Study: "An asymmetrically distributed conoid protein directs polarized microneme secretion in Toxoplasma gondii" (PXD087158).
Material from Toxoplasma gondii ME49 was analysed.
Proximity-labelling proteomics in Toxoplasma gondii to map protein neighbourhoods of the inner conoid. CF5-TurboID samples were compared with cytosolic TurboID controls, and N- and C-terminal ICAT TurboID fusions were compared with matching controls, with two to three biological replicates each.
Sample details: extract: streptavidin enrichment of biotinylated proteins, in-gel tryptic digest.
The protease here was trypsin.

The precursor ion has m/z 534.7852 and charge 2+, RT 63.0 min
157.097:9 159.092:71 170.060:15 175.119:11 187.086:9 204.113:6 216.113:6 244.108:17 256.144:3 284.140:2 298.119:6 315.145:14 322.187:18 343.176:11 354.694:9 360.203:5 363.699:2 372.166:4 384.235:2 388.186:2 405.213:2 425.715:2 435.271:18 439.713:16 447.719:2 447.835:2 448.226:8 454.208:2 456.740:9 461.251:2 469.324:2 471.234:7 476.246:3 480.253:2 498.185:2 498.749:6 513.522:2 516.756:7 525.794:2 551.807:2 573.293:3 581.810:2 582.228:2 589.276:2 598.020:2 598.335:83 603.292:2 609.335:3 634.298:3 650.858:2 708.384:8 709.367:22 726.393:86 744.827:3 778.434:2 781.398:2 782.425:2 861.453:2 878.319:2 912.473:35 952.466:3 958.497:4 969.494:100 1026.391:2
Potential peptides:
* VGWQYLFR	99%
Modifications: none; Explained intensity: 78%; Bonds covered: 7 of 7; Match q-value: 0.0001; Observed mass: 1067.556 Da
Fragment matches:
157.097 → b2
159.092 → immonium W
175.119 → y1
216.113 → int GW-CO
244.108 → int GW
315.145 → int WQ
322.187 → y2
343.176 → b3
363.699 → y5++
372.166 → int GWQ
405.213 → int QYL
435.271 → y3
448.226 → y6-NH3++
454.208 → b4-NH3
456.740 → y6++
471.234 → b4
598.335 → y4
634.298 → b5
709.367 → y5-NH3
726.393 → y5
912.473 → y6
952.466 → y7-NH3
969.494 → y7